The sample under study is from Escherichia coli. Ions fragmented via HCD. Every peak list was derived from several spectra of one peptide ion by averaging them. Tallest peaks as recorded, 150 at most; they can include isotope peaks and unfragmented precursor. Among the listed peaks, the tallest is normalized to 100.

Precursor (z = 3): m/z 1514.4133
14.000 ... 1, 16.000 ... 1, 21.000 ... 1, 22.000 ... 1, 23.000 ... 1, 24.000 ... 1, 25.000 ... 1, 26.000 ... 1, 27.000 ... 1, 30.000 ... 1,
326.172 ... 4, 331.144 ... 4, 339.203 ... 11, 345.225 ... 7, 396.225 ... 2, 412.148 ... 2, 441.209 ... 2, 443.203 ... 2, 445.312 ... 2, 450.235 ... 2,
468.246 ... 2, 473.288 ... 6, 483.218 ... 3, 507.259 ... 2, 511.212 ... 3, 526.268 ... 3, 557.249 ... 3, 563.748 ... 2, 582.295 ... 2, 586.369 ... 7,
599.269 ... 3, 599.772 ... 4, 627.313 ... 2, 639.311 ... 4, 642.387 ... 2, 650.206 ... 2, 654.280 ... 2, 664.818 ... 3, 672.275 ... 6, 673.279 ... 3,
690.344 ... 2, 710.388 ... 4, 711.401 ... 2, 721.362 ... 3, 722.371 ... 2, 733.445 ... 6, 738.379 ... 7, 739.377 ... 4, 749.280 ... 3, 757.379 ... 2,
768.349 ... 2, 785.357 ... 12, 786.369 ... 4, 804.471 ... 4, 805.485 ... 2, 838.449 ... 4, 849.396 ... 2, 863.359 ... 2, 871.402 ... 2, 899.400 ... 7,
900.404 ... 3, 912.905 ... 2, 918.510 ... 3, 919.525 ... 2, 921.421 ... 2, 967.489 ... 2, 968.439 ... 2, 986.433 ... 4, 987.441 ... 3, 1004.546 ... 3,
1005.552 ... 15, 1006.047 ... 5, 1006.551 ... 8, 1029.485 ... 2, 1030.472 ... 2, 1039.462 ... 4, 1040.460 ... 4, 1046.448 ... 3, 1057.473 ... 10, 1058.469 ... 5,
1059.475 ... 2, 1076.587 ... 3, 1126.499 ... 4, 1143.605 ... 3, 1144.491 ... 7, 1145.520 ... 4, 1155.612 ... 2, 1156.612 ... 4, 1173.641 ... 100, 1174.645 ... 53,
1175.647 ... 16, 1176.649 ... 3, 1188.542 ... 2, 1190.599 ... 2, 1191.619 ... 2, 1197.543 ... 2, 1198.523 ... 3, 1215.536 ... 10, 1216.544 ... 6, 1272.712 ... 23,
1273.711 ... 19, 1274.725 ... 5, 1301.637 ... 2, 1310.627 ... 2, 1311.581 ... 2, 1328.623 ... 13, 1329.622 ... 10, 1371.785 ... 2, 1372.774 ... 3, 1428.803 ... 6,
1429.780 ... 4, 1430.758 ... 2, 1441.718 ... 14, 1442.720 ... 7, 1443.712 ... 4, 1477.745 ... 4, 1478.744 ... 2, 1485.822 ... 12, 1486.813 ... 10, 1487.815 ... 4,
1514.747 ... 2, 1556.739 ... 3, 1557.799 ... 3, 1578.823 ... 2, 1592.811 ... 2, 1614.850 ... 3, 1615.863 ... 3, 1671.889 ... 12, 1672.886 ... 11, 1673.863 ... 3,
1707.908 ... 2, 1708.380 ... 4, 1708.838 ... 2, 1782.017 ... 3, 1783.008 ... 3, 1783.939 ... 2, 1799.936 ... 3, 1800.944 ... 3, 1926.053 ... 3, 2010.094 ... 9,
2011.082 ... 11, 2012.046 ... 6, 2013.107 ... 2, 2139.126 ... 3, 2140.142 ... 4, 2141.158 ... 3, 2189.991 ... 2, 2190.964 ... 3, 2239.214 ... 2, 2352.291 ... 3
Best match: HAAYNDINSASALIDDSTC[Carbamidomethyl]AVIVEPIQ[Deamidated]GEGGVVPASNAFLQGLR - 99%
Mods: carbamidomethylation on C19 and deamidation on Q27; Monoisotopic mass: 4540.2180 Da; Intensity explained: 73%; From protein: Succinylornithine transaminase (astC, P77581)
Fragment annotation:
y3: 345.225
y4: 473.288
y5: 586.369
y6: 733.445
y7: 804.471
y8: 918.510
y9: 1005.552
y10: 1076.587
y11: 1173.641
y12: 1272.712
y13: 1371.785
y14: 1428.803
y15: 1485.822
y16: 1614.850
y17: 1671.889
y22: 2239.214
y23: 2352.291
b4: 443.203
b5: 557.249
b6: 672.275
b7: 785.357
b8: 899.400
b9: 986.433
b10: 1057.473
b11: 1144.491
b12: 1215.536
b13: 1328.623
b13^2+: 664.818
b14: 1441.718
b14^2+: 721.362
b15: 1556.739
b21: 2189.991
y11-H2O: 1155.612
y11-NH3: 1156.612
b8-H2O^2+: 441.209
b9-H2O: 968.439
b10-H2O: 1039.462
b11-H2O: 1126.499
b11-H2O^2+: 563.748
b12-H2O: 1197.543
b12-NH3: 1198.523
b12-H2O^2+: 599.269
b12-NH3^2+: 599.772
b13-H2O: 1310.627
b13-NH3: 1311.581
b17-NH3^2+: 871.402
b18-H2O^2+: 921.421
a10: 1029.485
internal VEP: 326.172
internal C[Carbamidomethyl]AV: 331.144
b6 M+1: 673.279
b7 M+1: 786.369
y7 M+1: 805.485
b8 M+1: 900.404
y8 M+1: 919.525
b9 M+1: 987.441
y9 M+1: 1006.551
a10 M+1: 1030.472
b10-H2O M+1: 1040.460
b10 M+1: 1058.469
b10 M+2: 1059.475
y11 M+1: 1174.645
y11 M+2: 1175.647
y11 M+3: 1176.649
b12 M+1: 1216.544
y12 M+1: 1273.711
y12 M+2: 1274.725
b13 M+1: 1329.622
b14 M+1: 1442.720
b14 M+2: 1443.712
y15 M+1: 1486.813
y15 M+2: 1487.815
y16 M+1: 1615.863
y17 M+1: 1672.886
y17 M+2: 1673.863
b21 M+1: 2190.964